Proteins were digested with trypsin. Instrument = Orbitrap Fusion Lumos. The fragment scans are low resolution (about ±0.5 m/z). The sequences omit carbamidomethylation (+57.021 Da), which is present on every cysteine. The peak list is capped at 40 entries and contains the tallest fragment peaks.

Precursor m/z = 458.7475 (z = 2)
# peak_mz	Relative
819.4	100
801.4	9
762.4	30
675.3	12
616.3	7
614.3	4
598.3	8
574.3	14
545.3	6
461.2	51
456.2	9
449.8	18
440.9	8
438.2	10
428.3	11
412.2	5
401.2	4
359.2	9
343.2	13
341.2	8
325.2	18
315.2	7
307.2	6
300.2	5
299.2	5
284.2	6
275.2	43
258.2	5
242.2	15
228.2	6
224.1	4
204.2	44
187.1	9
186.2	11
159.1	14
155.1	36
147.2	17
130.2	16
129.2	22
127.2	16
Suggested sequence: PGSTIWAGK
Confidence: high
Other contenders: none
Chemical formula: C42H65N11O12; Share of listed intensity explained: 83%; Cleavages seen: 8 of 8; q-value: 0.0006; Termini: one end was not made by the enzyme; Residues the ladder does not order: none
Interpreted peaks:
147.2: y1 +K
204.2: y2 +G
275.2: y3 +A
461.2: y4 +W
574.3: y5 +I
675.3: y6 +T
762.4: y7 +S
819.4: y8 +G
155.1: b2 +PG
242.2: b3 +S
343.2: b4 +T
456.2: b5 +I
129.2: y1-H2O
186.2: y2-H2O
258.2: y3-NH3
801.4: y8-H2O
224.1: b3-H2O
325.2: b4-H2O
438.2: b5-H2O
127.2: a2
315.2: a4
428.3: a5
614.3: a6
449.8: precursor-H2O 2+
159.1: imm(W)